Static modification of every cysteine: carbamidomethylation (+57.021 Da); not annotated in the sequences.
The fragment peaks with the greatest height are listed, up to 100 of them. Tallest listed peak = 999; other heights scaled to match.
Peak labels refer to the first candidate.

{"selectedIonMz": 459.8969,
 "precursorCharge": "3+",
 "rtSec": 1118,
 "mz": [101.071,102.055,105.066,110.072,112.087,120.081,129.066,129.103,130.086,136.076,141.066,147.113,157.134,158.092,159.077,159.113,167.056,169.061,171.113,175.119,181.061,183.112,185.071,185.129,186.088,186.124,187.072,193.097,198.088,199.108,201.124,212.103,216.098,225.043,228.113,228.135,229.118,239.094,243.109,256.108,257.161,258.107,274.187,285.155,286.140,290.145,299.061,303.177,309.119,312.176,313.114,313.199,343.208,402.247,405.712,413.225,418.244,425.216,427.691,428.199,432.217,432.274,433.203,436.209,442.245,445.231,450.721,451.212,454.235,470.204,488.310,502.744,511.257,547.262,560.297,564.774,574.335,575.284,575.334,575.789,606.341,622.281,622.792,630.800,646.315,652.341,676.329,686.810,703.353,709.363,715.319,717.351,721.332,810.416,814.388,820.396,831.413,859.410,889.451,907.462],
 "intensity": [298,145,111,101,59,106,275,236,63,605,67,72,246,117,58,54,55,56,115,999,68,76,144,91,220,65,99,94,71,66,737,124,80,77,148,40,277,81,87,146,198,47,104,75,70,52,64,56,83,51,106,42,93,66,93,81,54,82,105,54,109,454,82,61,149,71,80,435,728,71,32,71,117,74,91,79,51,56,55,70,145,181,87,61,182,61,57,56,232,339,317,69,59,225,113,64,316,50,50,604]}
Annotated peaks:
ion	m/z
immonium E	102.055
immonium R-NH3	112.087
immonium F	120.081
y1-NH3	158.092
y1	175.119
a2	201.124
b2	229.118
internal GAN	243.109
internal EGA	258.107
b3	286.140
y2	290.145
y7(2+)	405.712
y3	418.244
y8-H2O(2+)	445.231
y8(2+)	454.235
y9-NH3(2+)	502.744
y9(2+)	511.257
y11(2+)	575.284
y11(2+) M+1	575.789
y12-H2O(2+)	630.800
y5	652.341
y6	709.363
y7	810.416
y8-H2O	889.451
y8	907.462
Possible peptides:
1. VEGANPTGSFKDR (0.99)
Formula: C58H92N18O21; Theoretical neutral mass: 1376.6684 Da; Mass error: +0.3 ppm; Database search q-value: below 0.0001; Protein match: Threonine synthase (thrC, Q0RD96); Protein positions: 104-116; Species: Frankia alni

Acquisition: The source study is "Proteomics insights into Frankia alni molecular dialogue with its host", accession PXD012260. The sample material stems from Frankia alni ACN14a. Enzyme: trypsin. Data acquired on Q Exactive.